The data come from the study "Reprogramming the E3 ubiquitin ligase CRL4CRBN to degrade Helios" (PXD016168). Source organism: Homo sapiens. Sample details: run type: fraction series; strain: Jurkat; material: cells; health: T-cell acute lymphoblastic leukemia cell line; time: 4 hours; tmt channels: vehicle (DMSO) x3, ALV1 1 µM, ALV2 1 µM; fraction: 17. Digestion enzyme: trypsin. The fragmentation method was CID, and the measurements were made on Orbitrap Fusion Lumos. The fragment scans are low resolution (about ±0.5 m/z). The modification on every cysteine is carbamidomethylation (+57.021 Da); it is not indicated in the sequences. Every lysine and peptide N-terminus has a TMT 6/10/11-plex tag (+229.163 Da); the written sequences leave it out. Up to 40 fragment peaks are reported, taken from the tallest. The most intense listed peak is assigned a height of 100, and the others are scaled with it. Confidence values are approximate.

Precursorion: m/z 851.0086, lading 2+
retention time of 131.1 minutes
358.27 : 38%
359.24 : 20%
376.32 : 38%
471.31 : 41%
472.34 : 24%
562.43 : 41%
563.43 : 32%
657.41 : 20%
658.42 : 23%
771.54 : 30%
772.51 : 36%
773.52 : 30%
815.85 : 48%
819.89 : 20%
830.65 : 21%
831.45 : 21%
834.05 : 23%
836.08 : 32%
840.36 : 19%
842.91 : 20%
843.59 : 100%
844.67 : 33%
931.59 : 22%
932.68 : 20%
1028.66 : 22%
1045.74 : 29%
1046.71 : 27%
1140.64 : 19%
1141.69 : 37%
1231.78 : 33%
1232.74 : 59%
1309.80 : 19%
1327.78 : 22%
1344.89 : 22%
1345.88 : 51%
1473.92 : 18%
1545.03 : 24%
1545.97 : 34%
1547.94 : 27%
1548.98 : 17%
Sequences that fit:
1. QIWNSPAISVK (firm)
PTMs: only the fixed ones | Calculated monoisotopic mass: 1700.0027 Da | Error: -0.0 ppm | Intensity explained: 30% | Cleavages seen: 7 of 10 | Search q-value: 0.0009 | Order not shown by the fragments: P6-I8, S9-V10
Explained peaks: y(1) at 376.32; y(3) at 562.43; y(6) at 843.59; b(1) at 358.27; b(2) at 471.31; b(3) at 657.41; b(4) at 771.54; y(4)-NH3 at 658.42; y(6) isotope at 844.67